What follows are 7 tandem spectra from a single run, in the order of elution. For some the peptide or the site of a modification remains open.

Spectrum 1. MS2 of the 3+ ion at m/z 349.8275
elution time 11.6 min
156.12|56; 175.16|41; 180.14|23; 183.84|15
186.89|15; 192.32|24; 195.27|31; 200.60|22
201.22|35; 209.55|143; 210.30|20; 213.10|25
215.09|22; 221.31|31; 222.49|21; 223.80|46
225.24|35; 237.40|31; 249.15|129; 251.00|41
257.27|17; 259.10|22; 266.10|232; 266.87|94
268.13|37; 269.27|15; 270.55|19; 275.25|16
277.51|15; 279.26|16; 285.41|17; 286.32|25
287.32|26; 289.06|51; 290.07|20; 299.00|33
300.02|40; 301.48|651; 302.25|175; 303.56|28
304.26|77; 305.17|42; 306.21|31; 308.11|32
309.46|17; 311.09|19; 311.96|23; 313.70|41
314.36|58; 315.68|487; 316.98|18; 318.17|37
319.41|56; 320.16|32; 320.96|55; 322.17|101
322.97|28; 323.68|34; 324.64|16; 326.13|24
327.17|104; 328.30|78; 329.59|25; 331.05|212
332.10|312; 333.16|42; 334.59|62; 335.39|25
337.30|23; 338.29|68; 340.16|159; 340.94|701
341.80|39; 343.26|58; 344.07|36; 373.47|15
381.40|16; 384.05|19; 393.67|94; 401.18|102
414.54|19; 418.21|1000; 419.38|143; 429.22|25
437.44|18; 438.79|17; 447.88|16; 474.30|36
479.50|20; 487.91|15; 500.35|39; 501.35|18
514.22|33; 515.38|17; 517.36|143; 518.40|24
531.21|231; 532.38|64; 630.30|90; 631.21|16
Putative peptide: [Acetyl]-HMYGVNER, 0.85
Modified residues: acetylation on the N-terminus
Peak annotations: y3 = 418.21 | b5(2+) = 315.68 | b4(2+) = 266.10 | b4 = 531.21 | y3(2+) = 209.55 | y3 iso1 = 419.38 | y4 = 517.36 | y3-17 = 401.18 | b5 = 630.30 | y2 = 304.26 | b4 iso1 = 532.38 | y1 = 175.16 | b3 = 474.30 | y4 iso1 = 518.40 | b1 = 180.14 | b5 iso1 = 631.21

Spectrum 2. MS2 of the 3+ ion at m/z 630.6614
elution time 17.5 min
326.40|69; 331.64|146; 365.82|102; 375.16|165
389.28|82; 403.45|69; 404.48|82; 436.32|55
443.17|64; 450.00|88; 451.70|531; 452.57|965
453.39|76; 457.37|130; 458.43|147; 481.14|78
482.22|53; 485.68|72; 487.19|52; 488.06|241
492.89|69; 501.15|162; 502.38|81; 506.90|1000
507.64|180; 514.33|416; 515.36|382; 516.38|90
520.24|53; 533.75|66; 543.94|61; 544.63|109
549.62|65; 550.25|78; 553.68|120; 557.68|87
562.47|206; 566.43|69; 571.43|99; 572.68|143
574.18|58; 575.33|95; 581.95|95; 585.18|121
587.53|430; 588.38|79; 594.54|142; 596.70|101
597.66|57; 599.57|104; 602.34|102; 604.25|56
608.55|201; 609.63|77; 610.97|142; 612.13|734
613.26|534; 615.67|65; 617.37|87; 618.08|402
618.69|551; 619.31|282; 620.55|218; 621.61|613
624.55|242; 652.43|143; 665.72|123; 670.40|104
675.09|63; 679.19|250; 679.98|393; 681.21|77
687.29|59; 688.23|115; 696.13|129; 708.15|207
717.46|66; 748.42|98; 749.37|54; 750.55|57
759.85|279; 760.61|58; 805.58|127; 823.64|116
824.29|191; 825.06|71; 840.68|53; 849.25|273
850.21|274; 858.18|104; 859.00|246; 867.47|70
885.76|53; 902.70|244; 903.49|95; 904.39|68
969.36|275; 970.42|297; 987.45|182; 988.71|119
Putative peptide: ELEKRPYAPGPHGPGQ[Deamidated]R, 0.50 or ELEKRPYAPGPHGPGQR with an M+1 precursor, 0.25
A deamidated peptide is hard to tell from a heavier isotope of the unmodified one.
Peak annotations under the best match: y14(3+) = 506.90 | y9(2+) = 452.57 | y12(2+) = 618.08 | y14(2+) = 759.85 | y10(2+) = 488.06 | b8 = 987.45 | y4 = 458.43 | y6 = 652.43 | y13(2+) = 696.13 | b10(2+) = 571.43

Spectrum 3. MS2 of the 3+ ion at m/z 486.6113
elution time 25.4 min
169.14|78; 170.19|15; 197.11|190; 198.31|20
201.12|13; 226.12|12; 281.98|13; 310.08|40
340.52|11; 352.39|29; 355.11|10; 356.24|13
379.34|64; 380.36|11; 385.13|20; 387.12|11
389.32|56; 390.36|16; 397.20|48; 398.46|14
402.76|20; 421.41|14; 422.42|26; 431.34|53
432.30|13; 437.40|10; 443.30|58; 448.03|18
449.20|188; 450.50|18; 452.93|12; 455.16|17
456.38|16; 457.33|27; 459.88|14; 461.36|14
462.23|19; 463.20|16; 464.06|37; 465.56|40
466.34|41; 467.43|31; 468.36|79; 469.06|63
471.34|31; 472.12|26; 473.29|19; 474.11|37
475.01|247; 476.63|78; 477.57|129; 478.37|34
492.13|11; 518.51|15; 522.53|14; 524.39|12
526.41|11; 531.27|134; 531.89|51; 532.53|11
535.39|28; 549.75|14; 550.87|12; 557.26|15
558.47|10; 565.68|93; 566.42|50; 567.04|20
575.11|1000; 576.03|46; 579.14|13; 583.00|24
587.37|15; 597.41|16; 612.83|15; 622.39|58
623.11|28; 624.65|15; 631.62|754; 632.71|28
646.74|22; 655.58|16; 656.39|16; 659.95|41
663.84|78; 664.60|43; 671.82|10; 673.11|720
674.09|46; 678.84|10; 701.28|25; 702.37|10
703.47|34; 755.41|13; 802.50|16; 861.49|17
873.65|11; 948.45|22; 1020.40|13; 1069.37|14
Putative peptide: [Delta:H(2)C(2)]-LGISLSGTGKELEK, 0.80
Peak annotations: y11(2+) = 575.11 | y12(2+) = 631.62 | y9(2+) = 475.01 | b2 = 197.11 | y10(2+) = 531.27 | y11-18(2+) = 565.68 | a2 = 169.14 | y3 = 389.32 | y8(2+) = 431.34 | b4 = 397.20 | y13(2+) = 659.95 | b3 = 310.08 | y6 = 703.47 | b11(2+) = 535.39 | y9 = 948.45 | y3 iso1 = 390.36

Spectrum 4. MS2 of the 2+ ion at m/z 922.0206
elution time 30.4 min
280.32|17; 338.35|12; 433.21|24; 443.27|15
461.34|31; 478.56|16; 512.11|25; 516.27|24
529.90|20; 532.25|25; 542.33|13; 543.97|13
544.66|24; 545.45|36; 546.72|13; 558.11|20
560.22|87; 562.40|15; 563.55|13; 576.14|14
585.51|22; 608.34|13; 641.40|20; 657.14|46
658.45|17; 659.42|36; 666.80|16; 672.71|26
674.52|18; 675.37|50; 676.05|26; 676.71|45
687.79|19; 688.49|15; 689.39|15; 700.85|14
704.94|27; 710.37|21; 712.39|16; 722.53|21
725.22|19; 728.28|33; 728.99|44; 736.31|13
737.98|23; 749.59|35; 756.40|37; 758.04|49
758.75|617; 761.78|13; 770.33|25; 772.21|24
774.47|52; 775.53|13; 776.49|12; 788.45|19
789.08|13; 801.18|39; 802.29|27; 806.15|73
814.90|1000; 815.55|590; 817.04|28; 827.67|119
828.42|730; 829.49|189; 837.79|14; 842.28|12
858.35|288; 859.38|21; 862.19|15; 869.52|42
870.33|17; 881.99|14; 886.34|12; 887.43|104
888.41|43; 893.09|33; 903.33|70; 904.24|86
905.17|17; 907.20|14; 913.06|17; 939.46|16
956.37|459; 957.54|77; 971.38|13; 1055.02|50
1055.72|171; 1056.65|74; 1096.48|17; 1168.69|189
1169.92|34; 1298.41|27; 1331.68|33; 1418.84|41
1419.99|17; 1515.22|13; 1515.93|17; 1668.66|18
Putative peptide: VDIPSYLVKPGQ[Deamidated]TIGVR, 0.95
Modified residues: deamidation on Q12
Peak annotations: y15(2+) = 814.90 | y8 = 828.42 | y14(2+) = 758.75 | y9 = 956.37 | y8 iso1 = 829.49 | y11 = 1168.69 | y10 = 1055.72 | b8 = 887.43 | y9 iso1 = 957.54 | y10 iso1 = 1056.65 | b6 = 675.37 | b8 iso1 = 888.41 | b8-18 = 869.52 | y13 = 1418.84 | y5 = 545.45 | y12 = 1331.68 | b7-18 = 770.33 | b5 = 512.11 | b8-18 iso1 = 870.33 | y13 iso1 = 1419.99

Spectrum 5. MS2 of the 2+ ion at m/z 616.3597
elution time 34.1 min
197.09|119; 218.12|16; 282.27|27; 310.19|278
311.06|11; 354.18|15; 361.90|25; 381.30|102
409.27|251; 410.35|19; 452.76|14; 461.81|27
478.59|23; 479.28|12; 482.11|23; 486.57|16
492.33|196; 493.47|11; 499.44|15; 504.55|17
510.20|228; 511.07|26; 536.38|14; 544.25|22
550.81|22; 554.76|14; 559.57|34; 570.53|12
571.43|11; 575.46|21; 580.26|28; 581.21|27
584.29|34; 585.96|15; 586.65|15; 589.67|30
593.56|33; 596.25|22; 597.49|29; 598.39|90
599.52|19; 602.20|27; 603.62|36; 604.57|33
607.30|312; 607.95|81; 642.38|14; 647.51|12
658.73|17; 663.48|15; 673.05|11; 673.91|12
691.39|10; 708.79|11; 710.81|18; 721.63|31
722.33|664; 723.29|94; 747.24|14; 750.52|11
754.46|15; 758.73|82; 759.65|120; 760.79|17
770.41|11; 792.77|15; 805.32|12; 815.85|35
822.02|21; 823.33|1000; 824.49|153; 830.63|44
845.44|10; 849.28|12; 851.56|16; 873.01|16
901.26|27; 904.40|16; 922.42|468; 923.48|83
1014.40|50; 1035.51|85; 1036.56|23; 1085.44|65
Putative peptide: [Delta:H(2)C(2)]-LGIVTPM[Oxidation]FLAK, 0.85
Modified residues: an acetaldehyde adduct on the N-terminus and oxidation on M7
Peak annotations: y7 = 823.33 | y6 = 722.33 | y8 = 922.42 | b3 = 310.19 | b4 = 409.27 | b5 = 510.20 | b5-18 = 492.33 | y7 iso1 = 824.49 | b2 = 197.09 | a4 = 381.30 | y6 iso1 = 723.29 | y9 = 1035.51 | y8 iso1 = 923.48 | b10 = 1085.44 | b9 = 1014.40 | a3 = 282.27 | y8(2+) = 461.81 | b8 = 901.26 | b5 iso1 = 511.07 | y9 iso1 = 1036.56 | b4 iso1 = 410.35 | b5-18 iso1 = 493.47

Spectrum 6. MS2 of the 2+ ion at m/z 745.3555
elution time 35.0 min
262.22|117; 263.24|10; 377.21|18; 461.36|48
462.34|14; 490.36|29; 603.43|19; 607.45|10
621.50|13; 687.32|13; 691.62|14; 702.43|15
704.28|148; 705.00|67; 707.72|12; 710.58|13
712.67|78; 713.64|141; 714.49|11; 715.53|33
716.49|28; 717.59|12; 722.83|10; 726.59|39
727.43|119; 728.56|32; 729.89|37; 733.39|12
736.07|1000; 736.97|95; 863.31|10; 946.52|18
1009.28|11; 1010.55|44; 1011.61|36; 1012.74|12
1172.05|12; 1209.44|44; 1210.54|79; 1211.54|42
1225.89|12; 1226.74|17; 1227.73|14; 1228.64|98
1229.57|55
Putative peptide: [Acetyl]-HGENFM[Oxidation]ILLDSR, 0.85
Modified residues: acetylation on the N-terminus and oxidation on M6
Peak annotations: parent-18(2+) = 736.07 | y2 = 262.22 | b10 = 1228.64 | b10-18 = 1210.54 | b10 iso1 = 1229.57 | y8 = 1010.55 | y8 iso1 = 1011.61 | y4 = 490.36 | y5 = 603.43 | y3 = 377.21

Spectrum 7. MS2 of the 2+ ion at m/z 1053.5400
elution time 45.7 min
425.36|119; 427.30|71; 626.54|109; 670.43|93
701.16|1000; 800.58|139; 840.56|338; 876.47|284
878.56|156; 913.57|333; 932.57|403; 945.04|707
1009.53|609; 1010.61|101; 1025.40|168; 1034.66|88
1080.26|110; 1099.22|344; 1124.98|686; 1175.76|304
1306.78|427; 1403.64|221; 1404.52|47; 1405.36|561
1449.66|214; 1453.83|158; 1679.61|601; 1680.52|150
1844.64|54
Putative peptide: [Delta:H(2)C(2)]-SELAPEINEALIVEFYSR, 0.85
Modified residues: an acetaldehyde adduct on the N-terminus
Peak annotations: y5 = 701.16 | b9 = 1009.53 | y14 = 1679.61 | b12 = 1306.78 | y16(2+) = 932.57 | y14(2+) = 840.56 | y7 = 913.57 | b11-18 = 1175.76 | y12 = 1453.83 | y14 iso1 = 1680.52 | y6 = 800.58 | y3 = 425.36 | b9 iso1 = 1010.61 | b4 = 427.30 | b16 = 1844.64

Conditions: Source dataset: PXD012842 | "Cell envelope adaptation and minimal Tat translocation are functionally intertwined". Biological source: Bacillus subtilis subsp. subtilis. The study asks whether the minimal Tat translocase TatAyCy of Bacillus subtilis recruits additional cellular proteins. TatAyCy was purified by affinity chromatography and gel filtration, and co-purified proteins in a gel band were identified by mass spectrometry. Enzyme used for proteolysis: trypsin. Spectra were recorded on LTQ Orbitrap using CID fragmentation. Fragment m/z values are accurate only to about 0.5.